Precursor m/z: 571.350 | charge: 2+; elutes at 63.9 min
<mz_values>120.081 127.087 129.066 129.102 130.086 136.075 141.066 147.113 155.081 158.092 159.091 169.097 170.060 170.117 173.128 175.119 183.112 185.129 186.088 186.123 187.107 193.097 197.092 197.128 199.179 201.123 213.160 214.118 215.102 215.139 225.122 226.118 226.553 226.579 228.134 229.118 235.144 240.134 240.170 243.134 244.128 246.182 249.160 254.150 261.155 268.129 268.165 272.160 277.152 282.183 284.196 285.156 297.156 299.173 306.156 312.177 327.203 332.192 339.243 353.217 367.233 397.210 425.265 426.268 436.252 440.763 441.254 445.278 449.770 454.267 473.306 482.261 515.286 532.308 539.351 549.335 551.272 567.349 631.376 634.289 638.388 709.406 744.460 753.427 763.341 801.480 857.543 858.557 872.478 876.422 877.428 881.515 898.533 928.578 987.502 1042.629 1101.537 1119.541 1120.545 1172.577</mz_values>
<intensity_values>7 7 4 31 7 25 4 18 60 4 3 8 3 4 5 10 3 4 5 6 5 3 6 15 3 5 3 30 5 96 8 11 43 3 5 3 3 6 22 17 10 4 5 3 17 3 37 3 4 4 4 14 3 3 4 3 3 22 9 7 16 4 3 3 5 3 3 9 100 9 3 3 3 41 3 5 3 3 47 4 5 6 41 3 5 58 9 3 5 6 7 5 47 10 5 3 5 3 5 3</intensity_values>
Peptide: VNALGTINLVK, 0.90
PTMs: none
Explained intensity: 16%
Bond coverage: 7 of 10
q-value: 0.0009
Protein: Nucleoside-diphosphate sugar epimerase (Ferpe_0076, H9U9P5)
Location: 396-406
Residues whose order the peaks leave open: G5-I7, N8-L9
Peak labels: 147.113 [y1]; 246.182 [y2]; 473.306 [y4]; 744.460 [y7]; 857.543 [y8]; 928.578 [y9]; 1042.629 [y10]; 214.118 [b2]; 285.156 [b3]; 129.102 [y1-H2O]; 130.086 [y1-NH3]; 197.092 [b2-NH3]; 268.129 [b3-NH3]; 186.123 [a2]
Likely co-fragmented peptide: ELPGIVSIANK [z=2] - 243.134 [b2]; 261.155 [y2]; 332.192 [y3]; 397.210 [b4]; 445.278 [y4]; 532.308 [y5]; 631.376 [y6]; 801.480 [y8]; 898.533 [y9]

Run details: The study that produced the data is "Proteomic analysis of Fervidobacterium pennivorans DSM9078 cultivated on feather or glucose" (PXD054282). Source organism: Fervidobacterium pennivorans DSM 9078. The sample: strain: DSM 9078; genome: CP003260. Protease for the digest: trypsin. The instrument used was Orbitrap Exploris 480.